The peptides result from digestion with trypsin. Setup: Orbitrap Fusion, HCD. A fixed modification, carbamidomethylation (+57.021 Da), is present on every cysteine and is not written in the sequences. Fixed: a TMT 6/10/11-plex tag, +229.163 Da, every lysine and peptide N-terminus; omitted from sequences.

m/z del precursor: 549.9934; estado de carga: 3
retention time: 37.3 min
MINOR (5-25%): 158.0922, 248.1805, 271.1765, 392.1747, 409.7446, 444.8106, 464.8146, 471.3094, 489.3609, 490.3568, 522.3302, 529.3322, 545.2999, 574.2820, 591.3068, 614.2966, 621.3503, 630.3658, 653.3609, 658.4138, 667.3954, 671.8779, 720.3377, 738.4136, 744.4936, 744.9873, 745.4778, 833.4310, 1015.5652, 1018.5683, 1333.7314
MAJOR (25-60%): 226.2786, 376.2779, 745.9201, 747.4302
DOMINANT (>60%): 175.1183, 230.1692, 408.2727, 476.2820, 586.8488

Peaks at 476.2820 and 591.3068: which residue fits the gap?
The residue mass of aspartate (D) is 115.0269, which matches the gap of 115.0248.

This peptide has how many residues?
A total of 10 residues.

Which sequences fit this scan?
LKDLEDSTLR [99%]

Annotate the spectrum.
y(1)-NH3 158.0922; y(1) 175.1183; tag ion 230.1692; y(2)-NH3 271.1765; b(3)^2 408.2727; b(4)^2 464.8146; y(4) 476.2820; b(5)^2 529.3322; y(5)-NH3 574.2820; b(6)^2 586.8488; y(5) 591.3068; b(7)^2 630.3658; y(9)^2 653.3609; b(8)-H2O^2 671.8779; y(7) 833.4310

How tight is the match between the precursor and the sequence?
theoretical_mz=549.9942; error=-1.5 ppm.

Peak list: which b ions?
b3, b4, b5, b6 and b7.

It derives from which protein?
Isoform 4 of Inhibitor of nuclear factor kappa-B kinase-interacting protein (IKBIP, Q70UQ0-4), residues 202 to 211.